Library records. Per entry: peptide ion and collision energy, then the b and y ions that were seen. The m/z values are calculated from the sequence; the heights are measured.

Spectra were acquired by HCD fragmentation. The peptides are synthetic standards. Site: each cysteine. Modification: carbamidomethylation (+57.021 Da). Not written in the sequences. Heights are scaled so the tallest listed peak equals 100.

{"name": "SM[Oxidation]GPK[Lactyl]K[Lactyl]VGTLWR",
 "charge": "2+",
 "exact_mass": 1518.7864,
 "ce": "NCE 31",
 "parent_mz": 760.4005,
 "peaks": [[175.119, 62, "y1"], [235.075, 30, "b2"], [292.096, 6, "b3"], [361.198, 14, "y2"], [466.272, 4, "y7²⁺"], [474.282, 9, "y3"], [589.265, 12, "b5"], [614.856, 12, "y9²⁺"], [632.352, 100, "y5"], [643.367, 37, "y10²⁺"], [731.420, 53, "y6"], [789.381, 2, "b6"], [888.450, 3, "b7"], [931.536, 50, "y7"], [1046.519, 2, "b9"], [1131.652, 2, "y8"], [1159.603, 1, "b10"], [1228.705, 10, "y9"], [1285.726, 41, "y10"]]}

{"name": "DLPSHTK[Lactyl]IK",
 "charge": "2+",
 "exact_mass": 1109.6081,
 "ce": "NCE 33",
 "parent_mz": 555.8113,
 "peaks": [[147.113, 10, "y1"], [229.118, 7, "b2"], [260.197, 4, "y2"], [326.171, 1, "b3"], [349.713, 15, "y5²⁺"], [393.229, 8, "y6²⁺"], [441.756, 100, "y7²⁺"], [460.313, 5, "y3"], [498.298, 6, "y8²⁺"], [561.361, 15, "y4"], [651.310, 1, "b6"], [698.420, 15, "y5"], [785.452, 22, "y6"], [851.426, 2, "b7"], [882.504, 50, "y7"], [964.510, 1, "b8"]]}

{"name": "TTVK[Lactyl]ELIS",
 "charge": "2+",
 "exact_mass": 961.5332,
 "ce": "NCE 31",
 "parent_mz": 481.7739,
 "peaks": [[106.050, 100, "y1"], [203.103, 18, "b2"], [219.134, 29, "y2"], [251.647, 1, "b4²⁺"], [302.171, 11, "b3"], [316.169, 16, "b5²⁺"], [331.192, 2, "y5²⁺"], [461.261, 4, "y4"], [502.287, 29, "b4"], [631.330, 60, "b5"], [661.377, 3, "y5"], [744.414, 32, "b6"], [857.498, 44, "b7"]]}

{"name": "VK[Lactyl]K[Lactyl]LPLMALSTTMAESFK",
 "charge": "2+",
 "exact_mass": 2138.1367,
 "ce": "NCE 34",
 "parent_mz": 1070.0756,
 "peaks": [[147.113, 5, "y1"], [294.181, 4, "y2"], [300.192, 74, "b2"], [381.213, 10, "y3"], [500.308, 100, "b3"], [510.256, 6, "y4"], [581.293, 11, "y5"], [613.392, 8, "b4"], [710.445, 2, "b5"], [712.333, 8, "y6"], [813.381, 10, "y7"], [815.451, 1, "b14²⁺"], [914.429, 10, "y8"], [1001.461, 32, "y9"], [1114.545, 14, "y10"], [1185.582, 17, "y11"], [1316.622, 13, "y12"], [1429.707, 6, "y13"], [1526.759, 66, "y14"], [1639.843, 10, "y15"], [1839.959, 4, "y16"]]}